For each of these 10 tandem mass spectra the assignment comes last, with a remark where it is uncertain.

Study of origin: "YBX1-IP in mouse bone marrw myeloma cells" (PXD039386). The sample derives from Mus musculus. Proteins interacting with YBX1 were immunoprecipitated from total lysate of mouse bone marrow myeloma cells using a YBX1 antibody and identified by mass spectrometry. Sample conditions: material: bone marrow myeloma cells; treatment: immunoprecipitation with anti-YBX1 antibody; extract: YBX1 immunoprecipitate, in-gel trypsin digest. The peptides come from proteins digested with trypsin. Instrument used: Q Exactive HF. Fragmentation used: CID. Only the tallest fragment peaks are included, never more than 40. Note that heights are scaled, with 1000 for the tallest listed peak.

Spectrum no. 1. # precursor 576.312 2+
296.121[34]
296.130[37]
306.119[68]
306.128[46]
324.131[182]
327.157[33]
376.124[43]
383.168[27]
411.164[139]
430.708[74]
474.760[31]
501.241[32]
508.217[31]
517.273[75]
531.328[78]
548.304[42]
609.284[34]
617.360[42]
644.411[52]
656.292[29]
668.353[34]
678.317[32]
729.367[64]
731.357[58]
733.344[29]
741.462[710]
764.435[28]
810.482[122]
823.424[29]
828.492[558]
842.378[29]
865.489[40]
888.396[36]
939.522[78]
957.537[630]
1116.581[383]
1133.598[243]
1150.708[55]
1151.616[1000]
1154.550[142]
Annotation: y5 = 531.328, y6 = 644.411, y7 = 741.462, y8 = 828.492, y9 = 957.537, b3 = 324.131, b4 = 411.164, b5 = 508.217, y8-H2O = 810.482, y9-H2O = 939.522, b3-H2O = 306.119, a4 = 383.168, precursor = 1151.616
Peptide: GHESPITLAAR (firm)
Modifications: none
Cleavages seen: 5 of 10
Source protein: 182 kDa tankyrase-1-binding protein (Tnks1bp1, P58871)
Stretches of unproven order: G1-H2, T7-R11

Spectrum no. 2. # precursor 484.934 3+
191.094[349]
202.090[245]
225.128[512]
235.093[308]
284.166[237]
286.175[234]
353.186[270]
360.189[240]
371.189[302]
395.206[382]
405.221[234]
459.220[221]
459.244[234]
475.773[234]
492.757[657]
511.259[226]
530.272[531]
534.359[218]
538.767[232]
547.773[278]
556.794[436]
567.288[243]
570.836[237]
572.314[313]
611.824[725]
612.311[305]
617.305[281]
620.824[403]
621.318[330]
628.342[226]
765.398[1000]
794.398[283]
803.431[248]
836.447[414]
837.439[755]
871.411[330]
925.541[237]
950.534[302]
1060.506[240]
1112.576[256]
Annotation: y2 = 284.166, y6 = 628.342, y7 = 765.398, y8 = 836.447, y10 = 1112.576, y10++ = 556.794, y11++ = 620.824, y3-H2O = 353.186, y5-H2O = 511.259, y11-H2O++ = 611.824, y11-NH3++ = 612.311
Peptide: VIQYLAHVASSHK (good)
Modifications: none
Cleavages seen: 6 of 12
Stretches of unproven order: V1-I2, Y4-L5, V8-S11, H12-K13

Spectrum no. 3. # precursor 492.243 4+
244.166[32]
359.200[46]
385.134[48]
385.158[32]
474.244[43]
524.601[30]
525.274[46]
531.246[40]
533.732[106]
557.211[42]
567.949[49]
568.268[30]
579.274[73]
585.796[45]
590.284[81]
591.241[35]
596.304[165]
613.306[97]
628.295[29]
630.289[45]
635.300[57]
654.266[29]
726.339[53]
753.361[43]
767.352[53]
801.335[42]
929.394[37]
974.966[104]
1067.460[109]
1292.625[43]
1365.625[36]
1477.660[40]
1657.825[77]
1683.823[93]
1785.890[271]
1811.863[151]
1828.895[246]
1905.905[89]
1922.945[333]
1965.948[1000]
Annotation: y3 = 359.200, y12+++ = 524.601, y14 = 1828.895, b8++ = 533.732, b9++ = 590.284, b11++ = 726.339, y5-NH3 = 613.306, y10-NH3++ = 635.300, y13-NH3 = 1683.823, y14-NH3 = 1811.863, precursor = 1965.948
Peptide: HQEREEEQLR[Deamidated]DRPSR (speculative); else HQEREEEQLRDRPSR with an M+1 precursor (speculative)
A deamidated peptide is hard to tell from a heavier isotope of the unmodified one.

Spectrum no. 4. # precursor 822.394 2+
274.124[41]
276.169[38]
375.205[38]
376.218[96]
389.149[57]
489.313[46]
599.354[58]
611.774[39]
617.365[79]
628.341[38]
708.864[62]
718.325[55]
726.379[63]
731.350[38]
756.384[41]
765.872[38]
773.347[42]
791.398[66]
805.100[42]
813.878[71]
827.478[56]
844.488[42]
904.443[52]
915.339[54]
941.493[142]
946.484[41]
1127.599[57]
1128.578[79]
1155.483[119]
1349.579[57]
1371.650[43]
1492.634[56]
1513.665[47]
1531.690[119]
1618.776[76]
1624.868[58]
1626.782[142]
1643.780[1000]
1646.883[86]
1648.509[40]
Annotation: y3 = 376.218, y6 = 617.365, y8 = 844.488, y9 = 941.493, y10 = 1127.599, b2 = 274.124, b3 = 389.149, b10 = 1155.483, y6-H2O = 599.354, y8-NH3 = 827.478, y13-NH3 = 1513.665, precursor-NH3++ = 813.878, precursor = 1643.780
Peptide: IC[Carbamidomethyl]DQWD[Dehydrated]NLGALTQK (good)
Modifications: carbamidomethylation on C2 and dehydration on D6
Cleavages seen: 8 of 13
Source protein: Alpha-actinin-1 (Actn1, Q7TPR4)
Stretches of unproven order: I1-C2, N7-L8, G9-A10, T12-K14

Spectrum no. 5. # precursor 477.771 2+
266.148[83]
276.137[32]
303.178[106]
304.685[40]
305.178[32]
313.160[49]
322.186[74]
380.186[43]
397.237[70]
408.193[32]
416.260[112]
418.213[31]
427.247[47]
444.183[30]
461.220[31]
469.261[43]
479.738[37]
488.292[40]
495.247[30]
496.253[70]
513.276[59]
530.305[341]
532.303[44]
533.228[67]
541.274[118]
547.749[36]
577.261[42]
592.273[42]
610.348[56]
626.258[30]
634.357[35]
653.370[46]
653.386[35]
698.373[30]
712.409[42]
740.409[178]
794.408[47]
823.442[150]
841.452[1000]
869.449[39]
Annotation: y2 = 303.178, y3 = 416.260, y4 = 530.305, y6 = 712.409, y7 = 841.452, y4-NH3 = 513.276, y7-H2O = 823.442, b6-H2O = 634.357, precursor-NH3++ = 469.261
Peptide: LES[Dehydrated]LNIQR (fair); else LE[Dehydrated]SLNIQR (speculative)
The doubt is over which residue is modified.
Source protein: Eukaryotic translation initiation factor 3 subunit A (Eif3a, P23116)

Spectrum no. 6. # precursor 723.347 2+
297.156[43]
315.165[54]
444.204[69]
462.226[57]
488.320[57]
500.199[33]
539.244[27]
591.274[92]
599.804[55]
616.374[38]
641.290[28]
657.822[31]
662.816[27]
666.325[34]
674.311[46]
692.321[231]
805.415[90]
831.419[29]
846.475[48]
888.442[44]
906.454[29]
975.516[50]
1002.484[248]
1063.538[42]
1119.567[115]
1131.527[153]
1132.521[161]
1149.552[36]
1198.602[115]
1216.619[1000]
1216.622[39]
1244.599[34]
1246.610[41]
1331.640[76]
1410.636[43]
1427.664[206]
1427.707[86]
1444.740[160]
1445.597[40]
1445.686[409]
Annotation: y4 = 462.226, y5 = 591.274, y6 = 692.321, y8 = 888.442, y9 = 1002.484, y10 = 1131.527, y11 = 1244.599, y12 = 1331.640, y12++ = 666.325, b3 = 315.165, b4 = 444.204, b6 = 641.290, y6-H2O = 674.311, b3-H2O = 297.156, precursor = 1445.686, y10 M+1 = 1132.521
Peptide: NSLENT[Dehydrated]LTESEAR (good)
Modifications: dehydration on T6
Cleavages seen: 9 of 12
Stretches of unproven order: S10-R13

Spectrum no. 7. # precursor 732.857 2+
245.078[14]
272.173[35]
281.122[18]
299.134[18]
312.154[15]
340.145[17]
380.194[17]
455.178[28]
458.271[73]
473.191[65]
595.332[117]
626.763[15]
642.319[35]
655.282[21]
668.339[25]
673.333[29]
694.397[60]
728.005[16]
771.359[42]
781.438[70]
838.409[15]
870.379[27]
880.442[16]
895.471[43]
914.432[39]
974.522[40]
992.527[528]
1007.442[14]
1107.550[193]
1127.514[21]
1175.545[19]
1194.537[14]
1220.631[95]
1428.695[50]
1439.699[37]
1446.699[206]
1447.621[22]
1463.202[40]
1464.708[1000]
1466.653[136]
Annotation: y2 = 272.173, y4 = 458.271, y5 = 595.332, y6 = 694.397, y7 = 781.438, y8 = 895.471, y9 = 992.527, y10 = 1107.550, y11 = 1220.631, y12++ = 668.339, b2 = 245.078, b4 = 473.191, b8 = 870.379, b9 = 1007.442, y9-H2O = 974.522, b3-H2O = 340.145, b4-H2O = 455.178, b11-H2O = 1175.545, precursor = 1464.708, int. PNS-H2O = 281.122, int. PNS = 299.134
Peptide: EDIDPNSVHSVPR (firm)
Modifications: none
Cleavages seen: 10 of 12
Source protein: Fibulin-2 (Fbln2, P37889)
Stretches of unproven order: S10-V11, P12-R13

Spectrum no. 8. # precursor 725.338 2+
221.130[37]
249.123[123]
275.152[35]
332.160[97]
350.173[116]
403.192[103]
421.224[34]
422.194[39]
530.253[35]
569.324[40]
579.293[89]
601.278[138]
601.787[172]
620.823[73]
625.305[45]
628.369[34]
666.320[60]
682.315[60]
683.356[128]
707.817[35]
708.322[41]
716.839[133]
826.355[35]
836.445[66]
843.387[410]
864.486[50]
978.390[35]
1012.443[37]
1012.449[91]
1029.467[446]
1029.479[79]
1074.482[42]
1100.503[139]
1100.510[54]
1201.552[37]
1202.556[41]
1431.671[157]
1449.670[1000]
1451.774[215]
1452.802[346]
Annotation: y5 = 683.356, y6 = 843.387, y6++ = 422.194, y7 = 1029.467, y8 = 1100.503, y9 = 1201.552, y9++ = 601.278, b2 = 249.123, b3 = 350.173, y6-NH3 = 826.355, y7-NH3 = 1012.443, b3-H2O = 332.160, b4-H2O = 403.192, a2 = 221.130, precursor = 1449.670, y9 M+1 = 1202.556
Peptide: TFTAWC[Carbamidomethyl]NSH[Carbamidomethyl]LR (fair)

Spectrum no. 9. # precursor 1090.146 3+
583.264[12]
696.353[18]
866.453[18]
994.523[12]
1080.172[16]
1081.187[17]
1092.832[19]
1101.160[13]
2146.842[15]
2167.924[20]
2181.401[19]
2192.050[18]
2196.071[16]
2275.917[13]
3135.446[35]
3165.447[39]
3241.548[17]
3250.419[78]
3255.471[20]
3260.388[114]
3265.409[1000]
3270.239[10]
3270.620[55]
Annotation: y4 = 583.264, y5 = 696.353, y7 = 866.453, y9 = 994.523, b19 = 2146.842
Peptide: QGYQLAEDGHTC[Carbamidomethyl]T[Dehydrated]DIDEC[Carbamidomethyl]AQGAGILC[Carbamidomethyl]TFR (speculative); else QGYQLAEDGHT[Dehydrated]C[Carbamidomethyl]TDIDEC[Carbamidomethyl]AQGAGILC[Carbamidomethyl]TFR (speculative); else QGYQLAEDGHTC[Carbamidomethyl]TD[Dehydrated]IDEC[Carbamidomethyl]AQGAGILC[Carbamidomethyl]TFR (speculative); else QGYQLAEDGHTC[Carbamidomethyl]TDID[Dehydrated]EC[Carbamidomethyl]AQGAGILC[Carbamidomethyl]TFR (speculative)
The doubt is over which residue is modified.

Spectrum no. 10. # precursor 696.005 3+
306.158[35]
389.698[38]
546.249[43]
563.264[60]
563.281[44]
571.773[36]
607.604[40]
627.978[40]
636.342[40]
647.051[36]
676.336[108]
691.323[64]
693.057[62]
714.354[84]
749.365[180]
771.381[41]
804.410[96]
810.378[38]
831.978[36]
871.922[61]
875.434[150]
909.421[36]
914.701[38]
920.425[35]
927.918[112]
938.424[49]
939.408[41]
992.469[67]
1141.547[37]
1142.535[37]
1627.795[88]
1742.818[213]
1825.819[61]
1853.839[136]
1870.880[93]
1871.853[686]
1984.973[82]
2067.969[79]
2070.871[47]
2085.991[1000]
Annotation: y2 = 306.158, y4 = 563.264, y5 = 676.336, y6 = 804.410, y7 = 875.434, y9 = 1141.547, y11++ = 714.354, y13 = 1627.795, y14 = 1742.818, y14++ = 871.922, y15 = 1871.853, y16 = 1984.973, y15-H2O = 1853.839, y15-NH3++ = 927.918, precursor = 2085.991
Peptide: TLEDEAK[Carbamidomethyl]THEAQIQEMR (tentative); else TLEDEAKTH[Carbamidomethyl]EAQIQEMR (speculative)
The doubt is over which residue is modified.